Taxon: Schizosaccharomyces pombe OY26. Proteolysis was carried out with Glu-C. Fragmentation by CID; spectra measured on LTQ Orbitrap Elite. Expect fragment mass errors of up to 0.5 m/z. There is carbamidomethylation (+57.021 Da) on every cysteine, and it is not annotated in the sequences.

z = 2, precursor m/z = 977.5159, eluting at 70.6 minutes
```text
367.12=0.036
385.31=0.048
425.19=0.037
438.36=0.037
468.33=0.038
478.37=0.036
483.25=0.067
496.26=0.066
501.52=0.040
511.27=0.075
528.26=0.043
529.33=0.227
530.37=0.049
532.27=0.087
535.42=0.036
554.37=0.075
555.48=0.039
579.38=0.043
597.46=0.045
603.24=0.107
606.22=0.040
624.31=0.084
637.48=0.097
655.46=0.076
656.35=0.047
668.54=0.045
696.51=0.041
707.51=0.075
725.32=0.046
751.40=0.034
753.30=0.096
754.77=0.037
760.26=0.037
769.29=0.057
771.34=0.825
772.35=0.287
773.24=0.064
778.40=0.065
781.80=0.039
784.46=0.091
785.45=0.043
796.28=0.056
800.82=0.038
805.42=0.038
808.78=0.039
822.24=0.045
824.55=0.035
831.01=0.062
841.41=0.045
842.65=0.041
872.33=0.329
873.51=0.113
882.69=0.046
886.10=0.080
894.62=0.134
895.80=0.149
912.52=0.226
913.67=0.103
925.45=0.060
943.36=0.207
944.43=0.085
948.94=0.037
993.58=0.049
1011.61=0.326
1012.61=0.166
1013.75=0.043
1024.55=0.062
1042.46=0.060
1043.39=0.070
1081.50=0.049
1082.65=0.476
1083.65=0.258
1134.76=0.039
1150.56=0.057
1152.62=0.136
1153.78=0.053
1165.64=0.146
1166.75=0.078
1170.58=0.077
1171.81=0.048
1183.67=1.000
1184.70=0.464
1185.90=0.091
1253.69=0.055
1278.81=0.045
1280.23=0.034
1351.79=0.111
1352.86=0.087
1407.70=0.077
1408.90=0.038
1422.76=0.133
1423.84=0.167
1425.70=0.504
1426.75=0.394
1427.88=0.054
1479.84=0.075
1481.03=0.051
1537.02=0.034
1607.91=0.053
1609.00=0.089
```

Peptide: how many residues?
23 residues in total.

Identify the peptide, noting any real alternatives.
1. KLSTVPSAGAVATPAAGGAAGAE, 99%

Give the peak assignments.
511.27,b5-H2O
529.33,b5
530.37,b5 isotope
532.27,y7
603.24,y8
696.51,b7-NH3
753.30,y10-H2O
771.34,y10
772.35,y10 isotope
784.46,b8
785.45,b8 isotope
824.55,b9-NH3
841.41,b9
872.33,y11
873.51,y11 isotope
894.62,b10-H2O
912.52,b10
913.67,b10 isotope
925.45,y12-H2O
943.36,y12
944.43,y12 isotope
993.58,b11-H2O
1011.61,b11
1012.61,b11 isotope
1024.55,y13-H2O
1042.46,y13
1082.65,b12
1083.65,b12 isotope
1152.62,y15-H2O
1153.78,y15-H2O isotope
1165.64,b13-H2O
1170.58,y15
1183.67,b13
1184.70,b13 isotope
1351.79,b15
1352.86,b15 isotope
1407.70,y18-H2O
1408.90,y18-H2O isotope
1422.76,b16
1425.70,y18
1426.75,y18 isotope
1479.84,b17
1481.03,b17 isotope
1607.91,b19

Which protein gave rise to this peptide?
Large ribosomal subunit protein P2B (rpp202, P17478), residues 61 to 83.